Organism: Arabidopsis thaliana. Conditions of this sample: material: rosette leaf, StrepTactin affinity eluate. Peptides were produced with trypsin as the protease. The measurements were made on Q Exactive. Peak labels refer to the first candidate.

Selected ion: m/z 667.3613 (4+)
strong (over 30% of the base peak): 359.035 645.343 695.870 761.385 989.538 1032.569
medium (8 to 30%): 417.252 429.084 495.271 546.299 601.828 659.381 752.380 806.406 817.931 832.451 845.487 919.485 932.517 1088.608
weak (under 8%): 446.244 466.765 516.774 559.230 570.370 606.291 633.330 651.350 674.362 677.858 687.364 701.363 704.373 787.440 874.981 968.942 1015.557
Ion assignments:
417.252 → y4
546.299 → y5
659.381 → y6
845.487 → y8
932.517 → y9
466.765 → y9++
989.538 → y10
495.271 → y10++
1088.608 → y11
601.828 → y12++
645.343 → y13++
695.870 → y14++
761.385 → y15++
817.931 → y16++
806.406 → b7
919.485 → b8
1032.569 → b9
687.364 → y14-NH3++
752.380 → y15-H2O++
1015.557 → b9-NH3
Peptide candidates:
#1 TVDFKNTLLIMTSNVGSSVIEKGGR, very high
PTMs: none
Molecular formula: C115H196N32O38S
Share of listed intensity explained: 79%
Cleavages seen: 14 of 24
Observed mass: 2665.416 Da
Residues the ladder does not order: T1-T7, S18-V19, K22-R25